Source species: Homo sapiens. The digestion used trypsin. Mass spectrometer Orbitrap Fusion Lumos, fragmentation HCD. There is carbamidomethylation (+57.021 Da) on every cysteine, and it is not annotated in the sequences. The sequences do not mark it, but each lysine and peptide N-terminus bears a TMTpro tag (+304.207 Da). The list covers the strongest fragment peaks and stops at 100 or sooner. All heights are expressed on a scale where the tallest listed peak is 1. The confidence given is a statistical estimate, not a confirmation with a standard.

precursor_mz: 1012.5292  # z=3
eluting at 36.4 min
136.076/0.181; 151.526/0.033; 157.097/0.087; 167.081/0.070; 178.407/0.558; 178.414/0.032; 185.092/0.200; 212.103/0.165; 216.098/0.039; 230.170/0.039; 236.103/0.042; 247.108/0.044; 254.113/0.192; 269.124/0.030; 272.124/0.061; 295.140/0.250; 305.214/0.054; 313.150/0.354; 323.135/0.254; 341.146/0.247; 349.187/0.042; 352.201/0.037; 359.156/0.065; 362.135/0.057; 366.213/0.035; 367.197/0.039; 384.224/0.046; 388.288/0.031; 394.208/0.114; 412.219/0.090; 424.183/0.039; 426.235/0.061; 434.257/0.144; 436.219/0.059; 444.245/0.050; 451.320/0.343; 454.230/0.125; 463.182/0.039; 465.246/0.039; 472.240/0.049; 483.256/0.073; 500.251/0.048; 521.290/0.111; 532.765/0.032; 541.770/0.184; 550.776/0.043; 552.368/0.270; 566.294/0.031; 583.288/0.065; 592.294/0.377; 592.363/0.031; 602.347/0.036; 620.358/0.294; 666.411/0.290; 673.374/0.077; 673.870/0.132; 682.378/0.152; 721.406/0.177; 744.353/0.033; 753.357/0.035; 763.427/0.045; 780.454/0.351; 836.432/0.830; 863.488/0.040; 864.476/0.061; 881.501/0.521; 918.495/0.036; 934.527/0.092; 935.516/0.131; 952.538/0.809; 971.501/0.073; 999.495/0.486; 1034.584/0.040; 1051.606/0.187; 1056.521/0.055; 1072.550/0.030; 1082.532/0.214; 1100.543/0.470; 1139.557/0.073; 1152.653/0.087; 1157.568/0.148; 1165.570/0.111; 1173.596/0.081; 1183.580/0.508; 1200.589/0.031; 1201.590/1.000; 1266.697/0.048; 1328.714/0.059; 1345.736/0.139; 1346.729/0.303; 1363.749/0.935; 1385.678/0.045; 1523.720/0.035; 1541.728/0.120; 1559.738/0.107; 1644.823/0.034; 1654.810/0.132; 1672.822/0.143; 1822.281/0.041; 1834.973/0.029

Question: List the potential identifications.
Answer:
* ESVTDYTTPSSSLPNTVATNNTK | 99%

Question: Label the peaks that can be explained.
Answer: 1201.590 b8, 1363.749 y10, 836.432 b5, 952.538 y6, 881.501 y5, 1183.580 b8-H2O, 999.495 b6, 1100.543 b7, 313.150 int(PNT), 780.454 y4, 451.320 y1, 1346.729 y10-NH3, 620.358 b3, 666.411 y3, 552.368 y2, 295.140 int(PNT-H2O), 1082.532 b7-H2O, 185.092 int(PS), 254.113 int(PSS-H2O), 1051.606 y7, 136.076 immonium Y, 721.406 b4, 212.103 int(PN), 682.378 y10^2, 434.257 b1, 1672.822 b13, 1345.736 y10-H2O, 1654.810 b13-H2O, 673.870 y10-NH3^2, 935.516 y6-NH3, 1541.728 b12-H2O, 521.290 b2, 1559.738 b12, 934.527 y6-H2O, 412.219 int(SLPN), 157.097 int(PS-CO), 1152.653 y8, 1173.596 a8, 673.374 y10-H2O^2, 483.256 int(PNTVA), 971.501 a6, 167.081 int(PS-H2O), 359.156 int(PSSS), 864.476 y5-NH3, 426.235 int(LPNT), 272.124 int(PSS), 305.214 tag ion, 472.240 int(PSSSL), 1266.697 y9, 763.427 y4-NH3, 1385.678 b10, 863.488 y5-H2O, 1034.584 y7-NH3, 216.098 int(NT), 602.347 b3-H2O, 1644.823 a13, 592.363 a3, 1072.550 a7, 1834.973 y15

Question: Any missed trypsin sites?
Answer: Missed cleavages: none.